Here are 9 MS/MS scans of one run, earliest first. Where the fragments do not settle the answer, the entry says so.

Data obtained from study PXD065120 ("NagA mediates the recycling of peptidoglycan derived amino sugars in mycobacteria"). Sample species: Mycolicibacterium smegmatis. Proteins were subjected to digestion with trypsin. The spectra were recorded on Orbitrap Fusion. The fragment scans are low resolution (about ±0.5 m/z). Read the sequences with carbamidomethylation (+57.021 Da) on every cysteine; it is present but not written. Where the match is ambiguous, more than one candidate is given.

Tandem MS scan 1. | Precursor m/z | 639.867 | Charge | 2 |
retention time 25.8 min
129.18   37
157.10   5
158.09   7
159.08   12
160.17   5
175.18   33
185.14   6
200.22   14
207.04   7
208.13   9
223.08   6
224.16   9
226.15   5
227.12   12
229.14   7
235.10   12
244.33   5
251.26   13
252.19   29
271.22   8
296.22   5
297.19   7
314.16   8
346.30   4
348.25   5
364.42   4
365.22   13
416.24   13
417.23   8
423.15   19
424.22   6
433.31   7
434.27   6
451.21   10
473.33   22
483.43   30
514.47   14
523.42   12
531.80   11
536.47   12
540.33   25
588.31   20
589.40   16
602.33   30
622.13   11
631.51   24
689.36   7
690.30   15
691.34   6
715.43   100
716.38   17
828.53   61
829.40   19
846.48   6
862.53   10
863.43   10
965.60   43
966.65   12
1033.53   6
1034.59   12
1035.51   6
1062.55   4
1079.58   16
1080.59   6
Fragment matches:
- y1 +R, 175.18
- y5, 588.31
- y10, 1079.58
- y10^2, 540.33
- b2 +KA, 200.22
- y1-H2O, 157.10
- y1-NH3, 158.09
- y8-H2O, 863.43
- y10-NH3, 1062.55
- y10 isotope, 1080.59
Peptide: KAVVVHGANDLR
Assignment confidence: 40%
Competing matches: ALQHVTIAVGNR, probability 5%
The fragments do not clearly separate these candidates.

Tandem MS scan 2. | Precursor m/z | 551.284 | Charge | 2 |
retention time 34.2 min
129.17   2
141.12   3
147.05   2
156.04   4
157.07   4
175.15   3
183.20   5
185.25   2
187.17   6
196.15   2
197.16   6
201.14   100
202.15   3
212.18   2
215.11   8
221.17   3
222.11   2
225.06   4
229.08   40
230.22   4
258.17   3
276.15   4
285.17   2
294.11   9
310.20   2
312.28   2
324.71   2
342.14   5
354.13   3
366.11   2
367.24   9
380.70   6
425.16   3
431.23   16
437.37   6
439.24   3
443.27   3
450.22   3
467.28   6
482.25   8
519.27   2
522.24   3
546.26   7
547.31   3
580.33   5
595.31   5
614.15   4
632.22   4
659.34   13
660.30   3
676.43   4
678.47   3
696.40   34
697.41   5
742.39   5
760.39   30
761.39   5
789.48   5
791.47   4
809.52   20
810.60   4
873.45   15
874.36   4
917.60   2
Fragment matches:
- y1 +K, 147.05
- y2 +M(+15.99), 294.11
- y3 +H, 431.23
- y4 +D, 546.26
- y5 +L, 659.34
- y6 +T, 760.39
- y6^2, 380.70
- y7 +I, 873.45
- b2 +DI, 229.08
- b3 +I, 342.14
- b4 +T, 443.27
- y1-H2O, 129.17
- y2-H2O, 276.15
- y6-H2O, 742.39
- b4-H2O, 425.16
- a2, 201.14
- y4 isotope, 547.31
- y5 isotope, 660.30
- y6 isotope, 761.39
- y7 isotope, 874.36
Peptide: DIITLDHM(+15.99)K
Assignment confidence: 99%
Competing matches: none close
Intensity explained: 56% | Species: Mycolicibacterium smegmatis

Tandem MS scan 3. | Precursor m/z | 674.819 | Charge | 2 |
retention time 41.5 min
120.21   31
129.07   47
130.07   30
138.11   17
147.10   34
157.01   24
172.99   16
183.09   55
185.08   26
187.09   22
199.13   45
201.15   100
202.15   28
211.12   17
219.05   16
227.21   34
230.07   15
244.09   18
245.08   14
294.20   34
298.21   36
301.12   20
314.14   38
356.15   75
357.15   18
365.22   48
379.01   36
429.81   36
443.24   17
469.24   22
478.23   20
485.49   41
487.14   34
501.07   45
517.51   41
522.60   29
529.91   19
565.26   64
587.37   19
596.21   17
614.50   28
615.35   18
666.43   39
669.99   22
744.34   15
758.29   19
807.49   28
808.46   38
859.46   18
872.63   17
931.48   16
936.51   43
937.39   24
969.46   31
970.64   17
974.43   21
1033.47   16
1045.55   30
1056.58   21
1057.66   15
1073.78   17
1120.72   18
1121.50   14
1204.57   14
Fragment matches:
- y1 +K, 147.10
- y2 +M(+15.99), 294.20
- y3 +A, 365.22
- y5 +AE, 565.26
- y7 +EI, 807.49
- y8 +E, 936.51
- y9 +P, 1033.47
- y9^2, 517.51
- y1-H2O, 129.07
- b2-H2O, 211.12
- b3-H2O, 298.21
- a2, 201.15
- y8 isotope, 937.39
Peptide: EVSPEEIAEAM(+15.99)K
Assignment confidence: 99%
Competing matches: none close
Intensity explained: 29% | Species: Mycolicibacterium smegmatis

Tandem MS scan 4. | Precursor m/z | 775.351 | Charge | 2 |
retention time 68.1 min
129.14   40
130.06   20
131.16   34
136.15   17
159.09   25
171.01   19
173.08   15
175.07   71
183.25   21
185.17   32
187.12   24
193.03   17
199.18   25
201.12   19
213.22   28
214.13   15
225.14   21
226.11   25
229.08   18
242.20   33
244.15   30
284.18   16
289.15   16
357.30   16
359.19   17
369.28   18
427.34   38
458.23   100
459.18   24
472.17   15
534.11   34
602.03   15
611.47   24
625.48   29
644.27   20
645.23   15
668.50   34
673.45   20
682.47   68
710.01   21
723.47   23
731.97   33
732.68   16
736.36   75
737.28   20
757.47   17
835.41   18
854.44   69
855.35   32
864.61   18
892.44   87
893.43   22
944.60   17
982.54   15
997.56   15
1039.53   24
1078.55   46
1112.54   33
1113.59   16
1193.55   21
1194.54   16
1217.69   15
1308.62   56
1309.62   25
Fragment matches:
- y1 +R, 175.07
- y4 +EVM, 534.11
- y6 +SD, 736.36
- y7 +V, 835.41
- y8 +G, 892.44
- y9 +W, 1078.55
- y10 +D, 1193.55
- y11 +D, 1308.62
- b2 +IQ, 242.20
- b3 +D, 357.30
- b4 +D, 472.17
- y2-NH3, 289.15
- y12-H2O^2, 710.01
- b2-NH3, 225.14
- imm W, 159.09
- y6 isotope, 737.28
- y8 isotope, 893.43
- y10 isotope, 1194.54
- y11 isotope, 1309.62
Peptide: IQDDWGVSDEVMR
Assignment confidence: 99%
Competing matches: none close
Intensity explained: 35% | Species: Mycolicibacterium smegmatis

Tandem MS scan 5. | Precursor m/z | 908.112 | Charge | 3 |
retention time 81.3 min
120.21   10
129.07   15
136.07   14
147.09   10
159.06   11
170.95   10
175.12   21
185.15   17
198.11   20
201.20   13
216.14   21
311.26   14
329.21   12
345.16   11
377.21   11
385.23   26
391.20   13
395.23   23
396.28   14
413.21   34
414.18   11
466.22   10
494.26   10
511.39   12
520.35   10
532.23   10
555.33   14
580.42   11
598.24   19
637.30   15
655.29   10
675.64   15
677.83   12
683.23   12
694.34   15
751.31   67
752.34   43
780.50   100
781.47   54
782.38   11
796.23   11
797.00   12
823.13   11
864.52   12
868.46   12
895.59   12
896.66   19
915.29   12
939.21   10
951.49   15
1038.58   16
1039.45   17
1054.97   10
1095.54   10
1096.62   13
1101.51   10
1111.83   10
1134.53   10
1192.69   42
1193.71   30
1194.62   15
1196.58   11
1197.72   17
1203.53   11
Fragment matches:
- y1 +R, 175.12
- y3 +PL, 385.23
- y5 +GL, 555.33
- y7 +PQ, 780.50
- y8 +D, 895.59
- y10 +SL, 1095.54
- y11 +P, 1192.69
- y15^2, 868.46
- y19^2, 1111.83
- y21^2 +TA, 1197.72
- b2 +QS, 216.14
- b3 +L, 329.21
- b2-H2O, 198.11
- b3-H2O, 311.26
- b4-NH3, 413.21
- b7-H2O, 655.29
- imm Y, 136.07
- imm W, 159.06
- b4-NH3 isotope, 414.18
- y7 isotope, 781.47
- y11 isotope, 1193.71
Peptide: QSLTADGWQHENYPSLDPQGLPLR
Assignment confidence: 99%
Competing matches: none close
Intensity explained: 44% | Species: Mycolicibacterium smegmatis

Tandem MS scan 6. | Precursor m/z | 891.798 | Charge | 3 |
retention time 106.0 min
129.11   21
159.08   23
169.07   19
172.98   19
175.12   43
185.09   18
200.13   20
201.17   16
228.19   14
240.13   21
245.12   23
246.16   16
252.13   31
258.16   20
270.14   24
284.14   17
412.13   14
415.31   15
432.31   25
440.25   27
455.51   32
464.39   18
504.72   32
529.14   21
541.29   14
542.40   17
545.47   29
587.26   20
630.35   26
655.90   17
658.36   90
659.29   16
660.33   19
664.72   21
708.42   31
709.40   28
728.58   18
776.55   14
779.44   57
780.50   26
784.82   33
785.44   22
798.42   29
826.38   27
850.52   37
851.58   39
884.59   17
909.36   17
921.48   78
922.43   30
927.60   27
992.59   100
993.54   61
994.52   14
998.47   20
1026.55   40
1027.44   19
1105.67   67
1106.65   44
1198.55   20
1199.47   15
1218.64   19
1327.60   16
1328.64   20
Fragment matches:
- y1 +R, 175.12
- y2 +A, 246.16
- y3 +W, 432.31
- y4 +L, 545.47
- y5 +Y, 708.42
- y6 +A, 779.44
- y7 +A, 850.52
- y8 +A, 921.48
- y9 +A, 992.59
- y10 +I, 1105.67
- y11 +L, 1218.64
- b2 +RA, 228.19
- b4 +PD, 440.25
- b5 +F, 587.26
- b6 +A, 658.36
- b8 +PA, 826.38
- b9 +T, 927.60
- b9^2, 464.39
- b10 +V, 1026.55
- b11^2 +G, 542.40
- b12 +D, 1198.55
- b13 +E, 1327.60
- b14^2 +Q, 728.58
- b15^2 +L, 784.82
- a1, 129.11
- a2, 200.13
- a6, 630.35
- a8, 798.42
- imm W, 159.08
- b6 isotope, 659.29
- y6 isotope, 780.50
- y8 isotope, 922.43
- y9 isotope, 993.54
- b10 isotope, 1027.44
- y10 isotope, 1106.65
- b12 isotope, 1199.47
Peptide: RAPDFAPATVGDEQLIAAAAYLWAR
Assignment confidence: 99%
Competing matches: none close
Intensity explained: 67%

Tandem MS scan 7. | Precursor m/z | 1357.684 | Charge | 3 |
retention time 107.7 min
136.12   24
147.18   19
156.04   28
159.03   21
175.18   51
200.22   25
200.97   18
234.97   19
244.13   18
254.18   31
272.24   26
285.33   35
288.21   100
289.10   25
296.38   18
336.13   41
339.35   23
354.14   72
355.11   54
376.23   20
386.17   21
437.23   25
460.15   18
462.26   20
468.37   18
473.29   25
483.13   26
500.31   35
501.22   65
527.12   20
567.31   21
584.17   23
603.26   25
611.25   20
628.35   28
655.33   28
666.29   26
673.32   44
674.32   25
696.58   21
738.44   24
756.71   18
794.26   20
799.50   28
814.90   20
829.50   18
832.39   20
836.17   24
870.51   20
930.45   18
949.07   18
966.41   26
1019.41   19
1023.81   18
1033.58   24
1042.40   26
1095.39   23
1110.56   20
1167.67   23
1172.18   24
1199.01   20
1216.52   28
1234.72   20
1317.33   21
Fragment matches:
- y1 +R, 175.18
- y2 +L, 288.21
- y4 +PD, 500.31
- y7 +GLE, 799.50
- y8 +A, 870.51
- b3 +TDH, 354.14
- b4 +F, 501.22
- b6 +TA, 673.32
- b3-H2O, 336.13
- b5-H2O, 584.17
- b6-H2O, 655.33
- b20-H2O^2, 1172.18
- imm Y, 136.12
- b6 isotope, 674.32
Peptide: TDHFTAYEEPELNLYALHDTVGTPFLLLAGLEPDLR
Assignment confidence: 90%
Competing matches: none close
Intensity explained: 34% | Species: Mycolicibacterium smegmatis

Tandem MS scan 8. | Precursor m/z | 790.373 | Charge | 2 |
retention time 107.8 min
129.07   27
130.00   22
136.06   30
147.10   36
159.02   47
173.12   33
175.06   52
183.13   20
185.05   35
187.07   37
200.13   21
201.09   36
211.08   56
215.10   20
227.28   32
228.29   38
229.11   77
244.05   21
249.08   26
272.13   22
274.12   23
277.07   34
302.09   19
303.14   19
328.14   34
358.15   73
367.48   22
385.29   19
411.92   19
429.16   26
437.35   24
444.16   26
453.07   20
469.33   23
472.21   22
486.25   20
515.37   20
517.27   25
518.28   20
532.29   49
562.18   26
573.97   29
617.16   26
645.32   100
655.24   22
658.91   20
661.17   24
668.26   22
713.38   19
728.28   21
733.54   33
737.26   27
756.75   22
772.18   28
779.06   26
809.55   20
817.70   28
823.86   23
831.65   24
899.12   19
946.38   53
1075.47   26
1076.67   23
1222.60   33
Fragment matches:
- y1 +R, 175.06
- y2 +Q, 303.14
- y4 +TQ, 532.29
- y5 +L, 645.32
- y7 +DW, 946.38
- y8 +E, 1075.47
- y9 +F, 1222.60
- b1 +(+42.01)-S, 130.00
- b2 +V, 229.11
- b3 +E, 358.15
- b2-H2O, 211.08
- a2, 201.09
- imm W, 159.02
- y8 isotope, 1076.67
Peptide: (+42.01)-SVEFEDWLTQQR
Assignment confidence: 99%
Competing matches: none close
Intensity explained: 35% | Species: Mycolicibacterium smegmatis

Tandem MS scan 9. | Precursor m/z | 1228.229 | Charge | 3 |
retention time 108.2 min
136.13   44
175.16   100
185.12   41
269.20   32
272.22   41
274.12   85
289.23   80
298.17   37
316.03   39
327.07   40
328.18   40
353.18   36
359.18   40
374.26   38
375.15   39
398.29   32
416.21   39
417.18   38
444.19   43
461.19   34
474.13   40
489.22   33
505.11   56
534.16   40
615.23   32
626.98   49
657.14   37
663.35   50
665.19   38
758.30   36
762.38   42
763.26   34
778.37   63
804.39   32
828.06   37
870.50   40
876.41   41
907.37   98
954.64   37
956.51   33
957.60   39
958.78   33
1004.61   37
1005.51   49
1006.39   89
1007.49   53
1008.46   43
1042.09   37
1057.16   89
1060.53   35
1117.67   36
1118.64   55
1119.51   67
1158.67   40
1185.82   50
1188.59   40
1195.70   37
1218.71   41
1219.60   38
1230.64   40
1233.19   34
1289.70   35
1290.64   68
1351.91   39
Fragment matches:
- y1 +R, 175.16
- y2 +N, 289.23
- y4 +TD, 505.11
- y6 +CL, 778.37
- y7 +E, 907.37
- y8 +V, 1006.39
- y10 +VL, 1218.71
- y11 +A, 1289.70
- b5, 444.19
- b25^2, 1233.19
- y9 or b22^2, 1119.51
- imm Y, 136.13
- y8 isotope, 1007.49
- y10 isotope, 1219.60
Peptide: GAGEEAGGADWQNITYEGYGPNGVAVLVECLTDNR
Assignment confidence: 90%
Competing matches: none close
Intensity explained: 29% | Species: Mycolicibacterium smegmatis